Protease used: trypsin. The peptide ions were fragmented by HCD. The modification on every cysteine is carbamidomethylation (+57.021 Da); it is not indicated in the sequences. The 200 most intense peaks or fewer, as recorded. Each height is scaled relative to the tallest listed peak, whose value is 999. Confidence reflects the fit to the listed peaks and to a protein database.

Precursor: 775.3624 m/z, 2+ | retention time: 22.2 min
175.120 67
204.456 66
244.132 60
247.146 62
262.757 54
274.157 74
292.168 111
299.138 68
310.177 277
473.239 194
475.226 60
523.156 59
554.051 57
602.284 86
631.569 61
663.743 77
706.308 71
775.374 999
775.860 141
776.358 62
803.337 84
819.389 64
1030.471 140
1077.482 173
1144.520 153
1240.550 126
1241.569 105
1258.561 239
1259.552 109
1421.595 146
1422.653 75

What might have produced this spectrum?
  KYNNGELEEYYK (0.99)

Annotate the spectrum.
b2-H2O 274.157, b2 292.168, y2 310.177, y3 473.239, y4 602.284, b6 706.308, b7 819.389, y8 1030.471, b9 1077.482, y9 1144.520, b10 1240.550, y10 1258.561

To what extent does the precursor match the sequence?
Theoretical m/z 775.3621; mass error +0.4 ppm.